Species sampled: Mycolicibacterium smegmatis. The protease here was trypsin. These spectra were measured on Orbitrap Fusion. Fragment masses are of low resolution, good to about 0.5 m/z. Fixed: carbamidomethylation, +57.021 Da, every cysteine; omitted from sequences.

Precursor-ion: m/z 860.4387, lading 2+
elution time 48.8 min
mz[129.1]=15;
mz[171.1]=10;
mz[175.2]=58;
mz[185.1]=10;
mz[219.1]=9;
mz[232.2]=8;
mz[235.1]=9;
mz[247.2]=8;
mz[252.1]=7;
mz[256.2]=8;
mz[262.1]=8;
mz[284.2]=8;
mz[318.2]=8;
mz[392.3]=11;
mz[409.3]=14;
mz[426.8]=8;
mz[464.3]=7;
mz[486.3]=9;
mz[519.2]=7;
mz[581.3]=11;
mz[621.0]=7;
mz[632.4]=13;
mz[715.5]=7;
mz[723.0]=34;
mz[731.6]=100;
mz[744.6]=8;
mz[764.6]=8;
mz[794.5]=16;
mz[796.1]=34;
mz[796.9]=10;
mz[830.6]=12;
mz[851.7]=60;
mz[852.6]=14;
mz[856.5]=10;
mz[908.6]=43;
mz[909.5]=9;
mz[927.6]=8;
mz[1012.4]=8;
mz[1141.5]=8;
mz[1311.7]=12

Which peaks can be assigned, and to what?
175.2 is y1 +R, 409.3 is y3 +PH, 908.6 is y8, 731.6 is y12²⁺, 796.1 is y13²⁺ +E, 621.0 is b10²⁺, 1311.7 is b11 +A, 392.3 is y3-NH3, 764.6 is b13-H2O²⁺, 794.5 is b6-H2O or y7-NH3, 851.7 is parent-H2O²⁺

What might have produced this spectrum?
EEPWNRPLFAAPHR - 0.99